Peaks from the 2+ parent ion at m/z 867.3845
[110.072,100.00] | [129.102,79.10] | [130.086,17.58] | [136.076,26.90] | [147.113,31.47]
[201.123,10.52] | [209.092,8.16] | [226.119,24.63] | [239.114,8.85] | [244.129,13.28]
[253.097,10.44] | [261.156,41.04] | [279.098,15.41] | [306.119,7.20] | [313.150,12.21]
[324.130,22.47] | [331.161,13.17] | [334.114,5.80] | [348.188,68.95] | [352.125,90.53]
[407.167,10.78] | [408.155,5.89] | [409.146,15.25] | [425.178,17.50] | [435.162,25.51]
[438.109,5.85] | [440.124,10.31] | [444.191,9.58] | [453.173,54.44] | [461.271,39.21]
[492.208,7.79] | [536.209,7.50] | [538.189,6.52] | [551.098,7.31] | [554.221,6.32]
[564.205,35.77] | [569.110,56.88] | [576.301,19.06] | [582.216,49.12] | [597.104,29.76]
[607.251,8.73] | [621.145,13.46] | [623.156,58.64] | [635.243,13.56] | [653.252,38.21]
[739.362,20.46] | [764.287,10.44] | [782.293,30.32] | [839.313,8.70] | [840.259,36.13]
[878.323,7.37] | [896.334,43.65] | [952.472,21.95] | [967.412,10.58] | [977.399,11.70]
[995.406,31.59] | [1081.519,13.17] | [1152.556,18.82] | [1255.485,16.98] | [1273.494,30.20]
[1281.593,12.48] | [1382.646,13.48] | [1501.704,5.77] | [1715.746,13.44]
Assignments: 147.11 is y1, 261.16 is y2, 348.19 is y3, 461.27 is y4, 576.30 is y5, 739.36 is y6, 952.47 is y9, 1081.52 is y10, 1152.56 is y11, 1281.59 is y12, 1382.65 is y13, 352.13 is b3, 453.17 is b4, 582.22 is b5, 653.25 is b6, 782.29 is b7, 839.31 is b8, 896.33 is b9, 995.41 is b10, 1273.49 is b12, 129.10 is y1-H2O, 130.09 is y1-NH3, 244.13 is y2-NH3, 331.16 is y3-NH3, 1501.70 is y14-H2O, 334.11 is b3-H2O, 435.16 is b4-H2O, 564.21 is b5-H2O, 635.24 is b6-H2O, 764.29 is b7-H2O, 878.32 is b9-H2O, 977.40 is b10-H2O, 1255.49 is b12-H2O, 324.13 is a3, 425.18 is a4, 554.22 is a5, 967.41 is a10, 201.12 is int(IS), 239.11 is int(HT), 279.10 is int(YD), 110.07 is imm. H, 136.08 is imm. Y
Top hit: [Formyl]-GEHTEAEGGVYDISNK 0.90
Formula: C72H108N20O30
Theoretical neutral mass: 1732.7540 Da
Mass error: +0.2 ppm
Cleavages seen: 13 of 15
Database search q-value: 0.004
Order taken from the database: G1-H3

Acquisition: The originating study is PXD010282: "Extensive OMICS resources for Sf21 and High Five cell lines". The study covers Spodoptera frugiperda and Trichoplusia ni. Experimental condition: strain: Sf21; material: cells; extract: tryptic peptides, high pH reversed-phase prefractionated; method: MaxQuant Andromeda peak list, HCD FTMS. The peptides come from proteins digested with trypsin. These are deconvoluted peaks, so an ion of higher charge, the precursor included, can appear at its 1+ m/z.